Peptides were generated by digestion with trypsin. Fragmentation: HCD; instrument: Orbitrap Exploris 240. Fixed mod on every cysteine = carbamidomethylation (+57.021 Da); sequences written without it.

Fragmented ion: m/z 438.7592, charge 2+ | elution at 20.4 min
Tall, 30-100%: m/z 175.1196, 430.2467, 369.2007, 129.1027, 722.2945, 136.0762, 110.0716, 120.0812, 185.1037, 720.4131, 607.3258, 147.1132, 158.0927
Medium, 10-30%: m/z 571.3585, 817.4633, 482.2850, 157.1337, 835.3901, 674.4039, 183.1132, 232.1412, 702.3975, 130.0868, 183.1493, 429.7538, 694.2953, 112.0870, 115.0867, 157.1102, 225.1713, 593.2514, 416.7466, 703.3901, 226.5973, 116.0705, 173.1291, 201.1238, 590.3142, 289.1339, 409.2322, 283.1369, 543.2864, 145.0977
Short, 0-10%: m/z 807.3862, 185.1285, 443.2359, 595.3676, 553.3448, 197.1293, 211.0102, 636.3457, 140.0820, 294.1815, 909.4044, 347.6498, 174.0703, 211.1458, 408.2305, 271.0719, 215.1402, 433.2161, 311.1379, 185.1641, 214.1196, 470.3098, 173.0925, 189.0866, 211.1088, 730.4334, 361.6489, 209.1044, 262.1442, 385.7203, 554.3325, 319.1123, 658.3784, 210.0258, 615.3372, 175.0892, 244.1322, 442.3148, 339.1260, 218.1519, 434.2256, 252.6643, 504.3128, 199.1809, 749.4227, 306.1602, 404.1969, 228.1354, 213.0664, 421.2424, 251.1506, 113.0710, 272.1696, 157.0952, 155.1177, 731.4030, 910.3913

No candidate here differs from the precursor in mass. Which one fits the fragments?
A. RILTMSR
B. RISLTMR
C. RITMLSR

Candidate B: RISLTMR. b and y ions that find a matching peak: 4 for A, 7 for B and 4 for C.

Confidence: very likely
Fragment ions: 175.1196 y1, 430.2467 p-NH3++, 720.4131 y6, 607.3258 y5, 158.0927 y1-NH3, 571.3585 b5, 674.4039 a6, 702.3975 b6, 429.7538 p-H2O++, 112.0870 R-NH3 immonium, 157.1102 y1-H2O, 703.3901 y6-NH3, 289.1339 y2-NH3, 553.3448 b5-H2O, 433.2161 internal SLTM, 470.3098 b4, 554.3325 b5-NH3, 442.3148 a4, 306.1602 y2
Likely co-fragmented peptide: FRECELIHGR/3 at m/z 439.56, with 232.1412 y2, 369.2007 y3, 482.2850 y4, 593.2514 b4, 595.3676 y5, 722.2945 b5